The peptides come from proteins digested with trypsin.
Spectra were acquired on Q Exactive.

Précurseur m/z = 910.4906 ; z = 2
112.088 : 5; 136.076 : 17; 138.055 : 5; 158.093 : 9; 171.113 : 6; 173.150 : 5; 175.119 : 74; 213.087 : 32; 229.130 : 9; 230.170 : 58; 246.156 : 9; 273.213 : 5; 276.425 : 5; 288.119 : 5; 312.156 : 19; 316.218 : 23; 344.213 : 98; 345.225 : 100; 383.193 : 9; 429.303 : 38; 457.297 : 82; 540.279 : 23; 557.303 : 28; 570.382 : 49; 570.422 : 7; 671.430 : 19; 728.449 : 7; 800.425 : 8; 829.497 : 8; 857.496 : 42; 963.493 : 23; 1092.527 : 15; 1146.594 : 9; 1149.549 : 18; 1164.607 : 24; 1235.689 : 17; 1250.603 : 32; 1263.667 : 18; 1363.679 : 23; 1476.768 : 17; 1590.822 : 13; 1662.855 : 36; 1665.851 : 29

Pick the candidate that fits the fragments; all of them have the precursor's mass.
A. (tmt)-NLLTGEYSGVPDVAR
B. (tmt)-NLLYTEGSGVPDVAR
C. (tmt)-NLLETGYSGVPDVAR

Candidate A.

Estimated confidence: 0.99
Fragment matches:
112.088	R-NH3 immonium
136.076	Y immonium
158.093	y1-NH3
171.113	internal VA
175.119	y1
213.087	internal PD
229.130	y2-NH3
230.170	intact tag
246.156	y2
288.119	internal TGE
312.156	internal VPD
316.218	a1
344.213	b1
345.225	y3
383.193	internal PDVA
429.303	a2
457.297	b2
540.279	y5-NH3
557.303	y5
570.382	b3
671.430	b4
728.449	b5
800.425	y8
829.497	a6
857.496	b6
963.493	y9
1092.527	y10
1146.594	b9-H2O
1149.549	y11
1164.607	b9
1235.689	a10
1250.603	y12
1263.667	b10
1363.679	y13
1476.768	y14